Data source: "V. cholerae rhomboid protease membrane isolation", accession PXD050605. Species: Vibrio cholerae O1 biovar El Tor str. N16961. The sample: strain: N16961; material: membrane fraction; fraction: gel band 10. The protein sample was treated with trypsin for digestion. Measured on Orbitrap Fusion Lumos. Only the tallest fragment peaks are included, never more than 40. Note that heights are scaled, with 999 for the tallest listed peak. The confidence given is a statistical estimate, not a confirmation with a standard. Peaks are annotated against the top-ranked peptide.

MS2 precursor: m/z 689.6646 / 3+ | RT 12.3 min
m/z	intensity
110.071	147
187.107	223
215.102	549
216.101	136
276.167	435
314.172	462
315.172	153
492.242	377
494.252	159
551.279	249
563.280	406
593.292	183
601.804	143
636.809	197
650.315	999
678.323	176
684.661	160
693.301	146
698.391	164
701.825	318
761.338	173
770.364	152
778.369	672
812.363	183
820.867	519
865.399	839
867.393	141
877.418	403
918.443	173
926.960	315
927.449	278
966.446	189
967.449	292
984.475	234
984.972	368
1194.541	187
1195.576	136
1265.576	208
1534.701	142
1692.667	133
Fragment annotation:
m/z 276.167: y2+ +TR
m/z 492.242: y4+ +SE
m/z 563.280: y5+ +A
m/z 650.315: y6+ +S
m/z 778.369: y7+ +Q
m/z 865.399: y8+ +S
m/z 966.446: y9+ +T
m/z 1194.541: y11+ +NN
m/z 1265.576: y12+ +A
m/z 701.825: y13++ +H
m/z 820.867: y15++ +TH
m/z 877.418: y16++ +I
m/z 926.960: y17++ +V
m/z 984.475: y18++ +D
m/z 215.102: b2+ +VD
m/z 314.172: b3+ +V
m/z 494.252: b9++
m/z 551.279: b10++ +N
m/z 601.804: b11++ +T
m/z 761.338: y7-NH3+
m/z 693.301: y13-NH3++
m/z 812.363: y15-NH3++
m/z 918.443: y17-NH3++
m/z 593.292: b11-NH3++
m/z 636.809: b12-NH3++
m/z 187.107: a2+
m/z 110.071: Imm-H
m/z 984.972: y18++ isotope
ID: VDVITHHANNTSQSASETR, high
Modified residues: none
Molecular formula: C83H135N29O33
Monoisotopic mass: 2065.9777 Da
Intensity explained: 82%
Bonds covered: 15 of 18
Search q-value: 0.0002
Organism: Vibrio cholerae
Order not shown by the fragments: T5-H6, S16-E17, T18-R19